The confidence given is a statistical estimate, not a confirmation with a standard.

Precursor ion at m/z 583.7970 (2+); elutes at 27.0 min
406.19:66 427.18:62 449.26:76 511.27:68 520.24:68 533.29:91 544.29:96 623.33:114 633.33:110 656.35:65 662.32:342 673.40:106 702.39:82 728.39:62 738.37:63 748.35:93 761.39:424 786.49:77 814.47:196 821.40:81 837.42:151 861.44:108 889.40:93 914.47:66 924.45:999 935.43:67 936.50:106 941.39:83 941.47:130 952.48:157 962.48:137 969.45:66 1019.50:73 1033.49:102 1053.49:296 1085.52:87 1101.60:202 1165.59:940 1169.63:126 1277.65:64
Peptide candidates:
  LEYVERATW (confidence 98%)
Modifications: none
Elemental formula: C54H79N13O16
Explained intensity: 37%
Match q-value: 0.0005
Protein match: Cullin-2 (CUL2, Q13617)
Protein positions: 27-35
Labelled peaks:
924.45,y7
761.39,y6
662.32,y5
1053.49,y8
962.48,b8
861.44,b7
406.19,b3

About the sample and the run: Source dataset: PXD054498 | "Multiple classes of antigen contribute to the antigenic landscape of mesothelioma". The sample comes from Homo sapiens. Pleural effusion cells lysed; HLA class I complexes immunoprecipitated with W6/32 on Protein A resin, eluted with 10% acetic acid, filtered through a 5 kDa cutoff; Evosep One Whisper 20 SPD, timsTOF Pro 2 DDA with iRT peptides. Sample conditions: material: pleural effusion cells; clinical group: epithelioid malignant pleural mesothelioma; extract: HLA class I peptides (W6/32 immunoprecipitation). Undigested sample; no protease applied. Note that the instrument was Bruker Daltonics timsTOF series.